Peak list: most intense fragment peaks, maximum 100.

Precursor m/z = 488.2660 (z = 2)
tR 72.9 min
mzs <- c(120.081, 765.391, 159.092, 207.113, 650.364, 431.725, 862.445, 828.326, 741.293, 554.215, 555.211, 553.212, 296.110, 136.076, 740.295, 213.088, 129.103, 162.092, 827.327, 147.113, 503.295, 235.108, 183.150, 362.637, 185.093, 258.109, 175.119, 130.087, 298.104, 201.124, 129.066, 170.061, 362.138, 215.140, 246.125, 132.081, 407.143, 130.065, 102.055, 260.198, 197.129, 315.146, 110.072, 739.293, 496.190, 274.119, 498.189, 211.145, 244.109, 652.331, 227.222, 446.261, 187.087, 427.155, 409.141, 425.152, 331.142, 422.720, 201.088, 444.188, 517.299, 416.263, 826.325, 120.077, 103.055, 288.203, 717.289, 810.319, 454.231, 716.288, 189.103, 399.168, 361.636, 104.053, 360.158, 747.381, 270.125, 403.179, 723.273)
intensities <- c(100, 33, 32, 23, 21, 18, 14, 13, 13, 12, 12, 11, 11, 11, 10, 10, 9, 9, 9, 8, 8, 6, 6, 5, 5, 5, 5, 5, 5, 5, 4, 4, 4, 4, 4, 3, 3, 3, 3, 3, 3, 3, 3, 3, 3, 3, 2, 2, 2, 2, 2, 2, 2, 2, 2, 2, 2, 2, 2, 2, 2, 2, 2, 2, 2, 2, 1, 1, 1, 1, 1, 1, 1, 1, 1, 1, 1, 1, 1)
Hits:
1. LPDFSQLR, probability 99%
Mods: none
Precursor error: -1.1 ppm
Bond coverage: 7 of 7
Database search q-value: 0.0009
Protein: CD166 antigen homolog A (alcama, Q90460)
Residues: 369-376
Peak identities: 175.12 y1, 288.20 y2, 416.26 y3, 503.30 y4, 650.36 y5, 765.39 y6, 862.45 y7, 431.73 y7^2+, 211.15 b2, 747.38 y6-18, 422.72 y7-18^2+, 183.15 a2, 360.16 int(PDF), 120.08 imm F

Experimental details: Origin (species): Danio rerio. Enzymatic digestion was performed using trypsin. Note that fragmentation was by HCD.